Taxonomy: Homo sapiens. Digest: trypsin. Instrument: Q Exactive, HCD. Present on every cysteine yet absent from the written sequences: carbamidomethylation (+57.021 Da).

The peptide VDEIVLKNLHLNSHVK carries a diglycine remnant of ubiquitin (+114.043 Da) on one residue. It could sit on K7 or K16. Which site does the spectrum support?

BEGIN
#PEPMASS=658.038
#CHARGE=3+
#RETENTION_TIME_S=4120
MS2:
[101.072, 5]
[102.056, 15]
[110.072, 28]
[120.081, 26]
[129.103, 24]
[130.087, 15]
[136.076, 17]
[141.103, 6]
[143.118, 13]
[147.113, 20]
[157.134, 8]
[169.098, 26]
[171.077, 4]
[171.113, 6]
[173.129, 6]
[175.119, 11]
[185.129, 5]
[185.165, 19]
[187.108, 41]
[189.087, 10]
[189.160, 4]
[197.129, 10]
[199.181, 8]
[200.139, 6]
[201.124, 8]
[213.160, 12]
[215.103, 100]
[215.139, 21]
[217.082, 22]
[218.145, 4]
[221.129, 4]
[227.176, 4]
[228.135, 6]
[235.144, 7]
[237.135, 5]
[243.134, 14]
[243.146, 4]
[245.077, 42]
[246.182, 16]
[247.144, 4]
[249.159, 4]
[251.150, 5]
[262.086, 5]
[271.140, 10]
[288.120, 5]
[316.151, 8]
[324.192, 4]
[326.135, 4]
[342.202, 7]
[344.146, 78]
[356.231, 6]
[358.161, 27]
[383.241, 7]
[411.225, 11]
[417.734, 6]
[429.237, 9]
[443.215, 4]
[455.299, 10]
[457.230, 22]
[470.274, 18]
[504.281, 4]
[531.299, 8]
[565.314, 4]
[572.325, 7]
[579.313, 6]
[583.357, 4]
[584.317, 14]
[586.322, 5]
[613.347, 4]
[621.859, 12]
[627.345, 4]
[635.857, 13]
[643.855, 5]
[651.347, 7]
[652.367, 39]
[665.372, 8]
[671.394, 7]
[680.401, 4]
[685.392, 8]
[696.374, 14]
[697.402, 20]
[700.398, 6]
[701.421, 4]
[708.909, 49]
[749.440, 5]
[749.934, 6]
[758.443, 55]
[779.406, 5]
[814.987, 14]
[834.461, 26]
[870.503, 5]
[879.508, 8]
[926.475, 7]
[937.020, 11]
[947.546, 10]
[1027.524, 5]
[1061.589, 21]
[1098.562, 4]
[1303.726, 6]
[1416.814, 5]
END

The ion evidence from y1 at 147.113, y6 at 697.402 and y7 at 834.461 matches a modified K7 and not a modification on K16. It is on K7, making the peptide VDEIVLK[+114.0429]NLHLNSHVK.

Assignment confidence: 99%
Assigned peaks:
imm. E	102.056
imm. H	110.072
y1-H2O	129.103
y1-NH3	130.087
y1	147.113
internal IV-CO	185.165
a2	187.108
internal NL-CO	200.139
internal IV	213.160
b2	215.103
internal EI-CO	215.139
internal DE-CO	217.082
internal NL	228.135
internal HV	237.135
internal EI	243.134
internal DE	245.077
y2	246.182
internal LH	251.150
a3	316.151
internal EIV-H2O	324.192
b3-H2O	326.135
internal EIV	342.202
b3	344.146
internal LK[+114.0429]	356.231
internal DEI	358.161
y3	383.241
y7^2	417.734
a4	429.237
internal VLK[+114.0429]	455.299
b4	457.230
y4	470.274
b8-H2O^2	504.281
y9^2	531.299
internal LK[+114.0429]NL	583.357
y5	584.317
y10-NH3^2	643.855
y10^2	652.367
y6	697.402
y11-NH3^2	700.398
y11^2	708.909
y12-H2O^2	749.440
y12-NH3^2	749.934
y12^2	758.443
y13^2	814.987
y7	834.461
y14-H2O^2	870.503
y14^2	879.508
y15^2	937.020
y8	947.546
y9	1061.589
y10	1303.726
y11	1416.814